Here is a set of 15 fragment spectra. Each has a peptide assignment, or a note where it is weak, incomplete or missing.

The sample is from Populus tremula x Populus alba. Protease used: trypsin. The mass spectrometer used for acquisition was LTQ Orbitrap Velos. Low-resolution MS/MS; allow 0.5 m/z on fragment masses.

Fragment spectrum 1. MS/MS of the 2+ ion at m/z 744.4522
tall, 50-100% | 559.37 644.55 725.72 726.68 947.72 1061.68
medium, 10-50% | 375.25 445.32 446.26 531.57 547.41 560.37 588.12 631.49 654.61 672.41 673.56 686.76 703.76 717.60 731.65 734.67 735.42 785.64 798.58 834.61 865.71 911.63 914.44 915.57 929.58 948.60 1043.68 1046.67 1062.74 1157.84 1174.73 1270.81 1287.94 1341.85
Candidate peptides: not identified

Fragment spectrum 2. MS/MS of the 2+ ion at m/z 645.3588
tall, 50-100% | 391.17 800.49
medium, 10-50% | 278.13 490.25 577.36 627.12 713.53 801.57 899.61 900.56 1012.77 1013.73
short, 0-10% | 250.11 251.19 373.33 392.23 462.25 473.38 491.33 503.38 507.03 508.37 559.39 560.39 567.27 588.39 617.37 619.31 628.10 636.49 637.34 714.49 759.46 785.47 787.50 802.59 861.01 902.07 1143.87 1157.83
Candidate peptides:
  NYLVSPIN(deam)GALK (98%)
Mods: deamidation on N8; Calculated monoisotopic mass: 1288.7027 Da
Peak identities:
- y5, 503.38
- y7, 713.53
- y8, 800.49
- y9, 899.61
- y10, 1012.77
- y10++, 507.03
- y11++, 588.39
- b2, 278.13
- b3, 391.17
- b4, 490.25
- b5, 577.36
- b7, 787.50
- b11, 1143.87
- y11-H2O, 1157.83
- b3-H2O, 373.33
- b4-NH3, 473.38
- b5-H2O, 559.39
- a2, 250.11
- a4, 462.25
- a7, 759.46
- p-H2O++, 636.49
- b3 13C, 392.23
- b4 13C, 491.33
- y7 13C, 714.49
- y8 13C, 801.57
- y9 13C, 900.56
- y10 13C, 1013.73

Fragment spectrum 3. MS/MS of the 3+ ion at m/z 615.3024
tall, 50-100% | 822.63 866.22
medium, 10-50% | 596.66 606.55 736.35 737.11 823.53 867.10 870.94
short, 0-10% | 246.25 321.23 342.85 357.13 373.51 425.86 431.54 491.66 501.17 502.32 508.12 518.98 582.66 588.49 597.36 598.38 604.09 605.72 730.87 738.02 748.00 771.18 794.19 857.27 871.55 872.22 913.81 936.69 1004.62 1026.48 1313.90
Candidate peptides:
  LSGNPEEIAADEEN(deam)VKK (50%)
  LSGN(deam)PEEIAADEENVKK (25%)
These differ only in where the modification sits.
Peak identities under the best match:
- y10+++, 373.51
- y13++, 737.11
- y14++, 794.19
- y15++, 822.63
- y16++, 866.22
- y3-NH3, 357.13

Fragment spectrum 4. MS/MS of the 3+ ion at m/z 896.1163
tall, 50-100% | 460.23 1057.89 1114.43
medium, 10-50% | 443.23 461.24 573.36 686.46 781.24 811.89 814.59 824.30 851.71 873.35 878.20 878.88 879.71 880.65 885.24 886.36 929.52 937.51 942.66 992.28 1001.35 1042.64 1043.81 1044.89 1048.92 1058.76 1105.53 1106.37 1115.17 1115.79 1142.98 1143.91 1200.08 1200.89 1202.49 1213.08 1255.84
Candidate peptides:
  (cam)-GRDTVSQQINVTC(cam)EVQQLLGNNR (20%)
  GRD(cam)TVSQQINVTC(cam)EVQQLLGNNR (10%)
These differ only in where the modification sits.
Peak identities under the best match:
- y4, 460.23
- y5, 573.36
- y6, 686.46
- y8, 942.66
- b8, 929.52
- b9, 1042.64
- b11, 1255.84
- b17++, 1001.35
- b18++, 1057.89
- b19++, 1114.43
- y4-NH3, 443.23
- y7 or b14-H2O++, 814.59
- y4 13C, 461.24

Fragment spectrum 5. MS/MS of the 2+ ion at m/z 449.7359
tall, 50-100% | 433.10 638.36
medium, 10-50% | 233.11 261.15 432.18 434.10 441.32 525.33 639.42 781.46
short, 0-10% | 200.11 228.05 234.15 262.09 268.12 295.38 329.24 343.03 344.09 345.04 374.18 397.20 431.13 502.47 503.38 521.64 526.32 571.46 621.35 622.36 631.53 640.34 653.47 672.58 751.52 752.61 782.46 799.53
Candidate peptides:
  FLLQEQV plus a sodium ion in place of a proton (+21.982 Da), site not determined (90%)
Peak identities:
- y3, 397.20
- y4, 525.33
- y5, 638.36
- y6, 751.52
- b2, 261.15
- b3, 374.18
- b4, 502.47
- b6, 781.46
- y5-NH3, 621.35
- a2, 233.11
- y4 13C, 526.32
- y5-NH3 13C, 622.36
- y5 13C, 639.42
- y6 13C, 752.61
- b6 13C, 782.46

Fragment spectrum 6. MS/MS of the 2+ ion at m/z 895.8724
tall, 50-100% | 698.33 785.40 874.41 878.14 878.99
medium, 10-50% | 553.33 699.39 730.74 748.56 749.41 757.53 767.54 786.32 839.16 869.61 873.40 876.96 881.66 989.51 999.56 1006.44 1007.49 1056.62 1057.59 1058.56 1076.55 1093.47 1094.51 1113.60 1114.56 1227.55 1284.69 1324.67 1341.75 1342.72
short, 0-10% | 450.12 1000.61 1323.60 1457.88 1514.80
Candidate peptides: no reliable match

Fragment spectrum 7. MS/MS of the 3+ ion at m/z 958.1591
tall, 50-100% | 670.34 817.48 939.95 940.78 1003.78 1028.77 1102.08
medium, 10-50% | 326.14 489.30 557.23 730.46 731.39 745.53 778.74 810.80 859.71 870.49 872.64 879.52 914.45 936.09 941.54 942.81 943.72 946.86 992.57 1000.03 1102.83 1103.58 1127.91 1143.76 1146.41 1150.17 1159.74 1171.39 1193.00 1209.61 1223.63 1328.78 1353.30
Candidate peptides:
  (cam)-AAEEVIFGEPEVTTGAAGDLQQITGLAK (40%)
Peak identities:
- y5, 489.30
- y7, 730.46
- y11, 1143.76
- y20++, 1000.03
- y21++, 1028.77
- y22++, 1102.08
- b5, 557.23
- b6, 670.34
- b7, 817.48
- b9, 1003.78
- b23++, 1193.00
- b19-H2O++, 942.81

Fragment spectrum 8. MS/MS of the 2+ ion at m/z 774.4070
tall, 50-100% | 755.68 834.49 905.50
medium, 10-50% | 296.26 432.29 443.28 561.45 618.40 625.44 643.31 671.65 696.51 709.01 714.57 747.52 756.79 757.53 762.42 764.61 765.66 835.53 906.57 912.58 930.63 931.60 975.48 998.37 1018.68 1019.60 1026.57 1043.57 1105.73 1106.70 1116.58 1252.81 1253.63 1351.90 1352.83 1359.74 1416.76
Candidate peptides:
  PVVFSLASEGETGVR (99%)
Mods: none; Calculated monoisotopic mass: 1546.7991 Da
Peak identities:
- y4, 432.29
- y5, 561.45
- y6, 618.40
- y7, 747.52
- y8, 834.49
- y9, 905.50
- y10, 1018.68
- y11, 1105.73
- y12, 1252.81
- y13, 1351.90
- b3, 296.26
- b4, 443.28
- b6, 643.31
- b7, 714.57
- b9, 930.63
- b11, 1116.58
- b6-H2O, 625.44
- b7-H2O, 696.51
- b9-H2O, 912.58
- p-H2O++, 765.66
- y8 13C, 835.53
- y9 13C, 906.57
- y10 13C, 1019.60
- y11 13C, 1106.70
- y13 13C, 1352.83

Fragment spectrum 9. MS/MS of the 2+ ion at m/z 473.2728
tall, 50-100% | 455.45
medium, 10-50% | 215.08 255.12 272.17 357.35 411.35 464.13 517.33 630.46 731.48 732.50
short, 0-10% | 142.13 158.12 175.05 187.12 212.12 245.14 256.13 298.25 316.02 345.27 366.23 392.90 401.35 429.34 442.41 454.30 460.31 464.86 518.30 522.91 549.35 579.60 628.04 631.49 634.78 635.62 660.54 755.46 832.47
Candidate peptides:
  ITTLGN(deam)GLR (98%)
Mods: deamidation on N6; Calculated monoisotopic mass: 944.5291 Da
Peak identities:
- y1, 175.05
- y3, 345.27
- y4, 460.31
- y5, 517.33
- y6, 630.46
- y7, 731.48
- y7++, 366.23
- y8, 832.47
- b2, 215.08
- b4, 429.34
- y1-NH3, 158.12
- y7-H2O++, 357.35
- b3-H2O, 298.25
- b4-H2O, 411.35
- a2, 187.12
- a4, 401.35
- p-H2O++, 464.13
- y5 13C, 518.30
- y6 13C, 631.49
- y7 13C, 732.50

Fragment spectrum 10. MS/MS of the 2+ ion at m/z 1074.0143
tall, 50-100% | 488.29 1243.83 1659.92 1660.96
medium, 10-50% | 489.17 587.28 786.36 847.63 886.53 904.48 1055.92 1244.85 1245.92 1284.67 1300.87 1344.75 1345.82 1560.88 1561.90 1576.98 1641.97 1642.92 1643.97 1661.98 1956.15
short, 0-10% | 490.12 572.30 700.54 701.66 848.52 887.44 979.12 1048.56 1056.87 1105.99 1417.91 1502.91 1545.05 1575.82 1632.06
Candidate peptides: no reliable match

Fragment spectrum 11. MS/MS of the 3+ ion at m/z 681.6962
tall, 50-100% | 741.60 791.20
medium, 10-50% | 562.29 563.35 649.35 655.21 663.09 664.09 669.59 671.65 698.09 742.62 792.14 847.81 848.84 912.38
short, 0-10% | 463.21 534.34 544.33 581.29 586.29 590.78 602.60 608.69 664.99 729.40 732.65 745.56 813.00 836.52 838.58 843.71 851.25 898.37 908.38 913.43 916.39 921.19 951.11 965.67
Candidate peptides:
  GYELVSGGTEN(deam)HLVLVNLK (75%)
Peak identities:
- y5, 586.29
- y12++, 669.59
- y13++, 698.09
- y14++, 741.60
- y15++, 791.20
- y16++, 847.81
- y17++, 912.38
- y18+++, 663.09
- b4, 463.21
- b5, 562.29
- b6, 649.35
- b14++, 729.40
- b5-H2O, 544.33

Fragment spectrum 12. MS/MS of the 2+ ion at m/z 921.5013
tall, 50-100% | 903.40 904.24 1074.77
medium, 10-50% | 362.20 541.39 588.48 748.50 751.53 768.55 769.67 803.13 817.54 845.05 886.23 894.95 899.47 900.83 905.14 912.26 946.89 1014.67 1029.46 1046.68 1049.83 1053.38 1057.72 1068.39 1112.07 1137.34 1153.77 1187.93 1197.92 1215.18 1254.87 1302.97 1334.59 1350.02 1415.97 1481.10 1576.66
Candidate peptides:
  (fo)-SNVVLNIQEGATLLGGTK (25%)
  S(fo)NVVLNIQEGATLLGGTK (10%)
These differ only in where the modification sits.
Peak identities under the best match:
- y4, 362.20
- y6, 588.48
- y9, 817.54
- y10, 946.89
- y11, 1074.77
- y12, 1187.93
- b5, 541.39
- b7, 768.55
- b11, 1153.77
- b12, 1254.87
- b14, 1481.10
- y11-NH3, 1057.72
- b7-NH3, 751.53

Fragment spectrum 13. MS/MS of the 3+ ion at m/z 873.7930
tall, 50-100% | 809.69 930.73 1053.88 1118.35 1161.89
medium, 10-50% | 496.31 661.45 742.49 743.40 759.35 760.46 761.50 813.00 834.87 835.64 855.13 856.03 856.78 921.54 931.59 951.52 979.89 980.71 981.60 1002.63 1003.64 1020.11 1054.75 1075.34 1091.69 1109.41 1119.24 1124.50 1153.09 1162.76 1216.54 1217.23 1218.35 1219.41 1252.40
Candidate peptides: no reliable match

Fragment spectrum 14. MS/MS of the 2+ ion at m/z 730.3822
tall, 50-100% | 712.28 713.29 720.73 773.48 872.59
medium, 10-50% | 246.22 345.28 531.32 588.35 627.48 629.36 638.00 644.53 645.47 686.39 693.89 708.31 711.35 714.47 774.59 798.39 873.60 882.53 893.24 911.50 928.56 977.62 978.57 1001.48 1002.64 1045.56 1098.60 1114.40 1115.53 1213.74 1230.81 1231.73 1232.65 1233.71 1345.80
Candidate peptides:
  INDDEVELWVVK via the M+1 peak (50%)
  IDNDEVELWVVK via the M+1 peak (45%)
More than one sequence is compatible with the scan.
Peak identities under the best match:
- y2, 246.22
- y3, 345.28
- y4, 531.32
- y5, 644.53
- y6, 773.48
- y7, 872.59
- y8, 1001.48
- y10, 1231.73
- y11, 1345.80
- b6, 686.39
- b8, 928.56
- b9, 1114.40
- y5-NH3, 627.48
- y9-H2O, 1098.60
- b7-NH3, 798.39
- b8-NH3, 911.50
- b10 or y10-H2O, 1213.74
- p-H2O++, 720.73
- y6 13C, 774.59
- y7 13C, 873.60
- y10 13C, 1232.65

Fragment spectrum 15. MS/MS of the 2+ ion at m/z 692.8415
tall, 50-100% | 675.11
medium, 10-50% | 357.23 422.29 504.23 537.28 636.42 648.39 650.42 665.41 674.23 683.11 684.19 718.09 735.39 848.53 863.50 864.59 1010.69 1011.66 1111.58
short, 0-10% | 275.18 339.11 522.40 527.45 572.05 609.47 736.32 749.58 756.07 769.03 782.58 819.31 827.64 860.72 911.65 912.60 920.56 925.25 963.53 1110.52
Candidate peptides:
  (fo)-GSTTFNVLDFGAK (65%)
  GS(fo)TTFNVLDFGAK (15%)
  GST(fo)TFNVLDFGAK (5%)
These differ only in where the modification sits.
Peak identities under the best match:
- y3, 275.18
- y4, 422.29
- y5, 537.28
- y6, 650.42
- y7, 749.58
- y8, 863.50
- y9, 1010.69
- y10, 1111.58
- b5, 522.40
- b6, 636.42
- b7, 735.39
- b8, 848.53
- b9, 963.53
- b10, 1110.52
- b4-H2O, 357.23
- b5-H2O, 504.23
- b7 13C, 736.32
- y8 13C, 864.59
- y9 13C, 1011.66